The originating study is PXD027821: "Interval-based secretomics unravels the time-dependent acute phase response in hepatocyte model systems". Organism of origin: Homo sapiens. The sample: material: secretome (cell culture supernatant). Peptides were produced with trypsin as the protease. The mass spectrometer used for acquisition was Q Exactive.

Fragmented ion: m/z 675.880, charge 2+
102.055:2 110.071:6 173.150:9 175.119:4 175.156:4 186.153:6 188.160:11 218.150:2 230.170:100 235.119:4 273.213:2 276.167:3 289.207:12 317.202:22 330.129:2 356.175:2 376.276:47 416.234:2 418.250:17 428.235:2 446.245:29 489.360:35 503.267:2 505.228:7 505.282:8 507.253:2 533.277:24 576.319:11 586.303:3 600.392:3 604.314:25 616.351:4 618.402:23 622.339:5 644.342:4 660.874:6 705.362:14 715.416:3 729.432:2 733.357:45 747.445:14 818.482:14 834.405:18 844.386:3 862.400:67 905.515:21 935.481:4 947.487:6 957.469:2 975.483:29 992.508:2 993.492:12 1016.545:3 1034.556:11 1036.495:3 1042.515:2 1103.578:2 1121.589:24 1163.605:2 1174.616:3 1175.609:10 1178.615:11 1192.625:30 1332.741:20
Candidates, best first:
1) [+229.1629]-SESAEELK[+229.1629] [confident]
Modifications: a TMT 6/10/11-plex tag on the N-terminus and a TMT 6/10/11-plex tag on K8
Intensity explained: 74%
Bonds covered: 7 of 7
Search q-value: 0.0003
Protein: Apolipoprotein L2 (APOL2, Q9BQE5)
Protein positions: 304-311
Residues the ladder does not order: none
Fragment matches:
102.055 2 E immonium
110.071 6 none
173.150 9 none
175.119 4 none
175.156 4 none
186.153 6 none
188.160 11 none
218.150 2 none
230.170 100 intact tag
235.119 4 none
273.213 2 none
276.167 3 none
289.207 12 a1
317.202 22 b1
330.129 2 int(AEE)
356.175 2 none
376.276 47 y1
416.234 2 none
418.250 17 a2
428.235 2 b2-H2O
446.245 29 b2
489.360 35 y2
503.267 2 none
505.228 7 none
505.282 8 a3
507.253 2 none
533.277 24 b3
576.319 11 a4
586.303 3 b4-H2O
600.392 3 y3-H2O
604.314 25 b4
616.351 4 none
618.402 23 y3
622.339 5 none
644.342 4 none
660.874 6 none
705.362 14 a5
715.416 3 none
729.432 2 y4-H2O
733.357 45 b5
747.445 14 y4
818.482 14 y5
834.405 18 a6
844.386 3 b6-H2O
862.400 67 b6
905.515 21 y6
935.481 4 none
947.487 6 a7
957.469 2 b7-H2O
975.483 29 b7
992.508 2 none
993.492 12 none
1016.545 3 y7-H2O
1034.556 11 y7
1036.495 3 none
1042.515 2 none
1103.578 2 none
1121.589 24 none
1163.605 2 none
1174.616 3 none
1175.609 10 none
1178.615 11 none
1192.625 30 none
1332.741 20 none